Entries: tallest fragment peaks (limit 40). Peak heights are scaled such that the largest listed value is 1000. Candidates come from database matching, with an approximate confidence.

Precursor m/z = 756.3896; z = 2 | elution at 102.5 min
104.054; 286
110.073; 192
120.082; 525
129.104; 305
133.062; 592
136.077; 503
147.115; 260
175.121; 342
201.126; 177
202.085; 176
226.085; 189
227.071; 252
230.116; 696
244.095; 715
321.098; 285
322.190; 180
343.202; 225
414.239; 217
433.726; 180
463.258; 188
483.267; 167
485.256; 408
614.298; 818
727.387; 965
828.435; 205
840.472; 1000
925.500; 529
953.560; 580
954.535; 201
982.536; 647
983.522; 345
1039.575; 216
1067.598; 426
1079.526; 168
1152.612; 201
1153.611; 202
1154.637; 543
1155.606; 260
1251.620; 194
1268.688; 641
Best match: DQNSNLLIEYFR (prob. 0.99)
Modified residues: none
Molecular formula: C67H102N18O22
Precursor error: +15.2 ppm
Bonds covered: 10 of 11
Protein: Protein-glutamine gamma-glutamyltransferase 2 (TGM2, P21980)
Position in protein: 306-317
Stretches of unproven order: D1-Q2
Identified fragments: 120.082 immonium F | 136.077 immonium Y | 175.121 y1 | 202.085 NS internal | 226.085 b2-H2O | 227.071 b2-NH3 | 244.095 b2 | 322.190 y2 | 485.256 y3 | 614.298 y4 | 727.387 y5 | 840.472 y6 | 953.560 y7 | 1067.598 y8 | 1154.637 y9 | 1268.688 y10

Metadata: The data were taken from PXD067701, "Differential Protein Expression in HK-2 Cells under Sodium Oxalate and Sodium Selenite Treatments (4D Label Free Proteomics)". Source species: Homo sapiens. The sample: strain: HK-2; material: cells; treatment: sodium oxalate. enzyme=trypsin. Fragmentation by HCD; spectra measured on Q Exactive.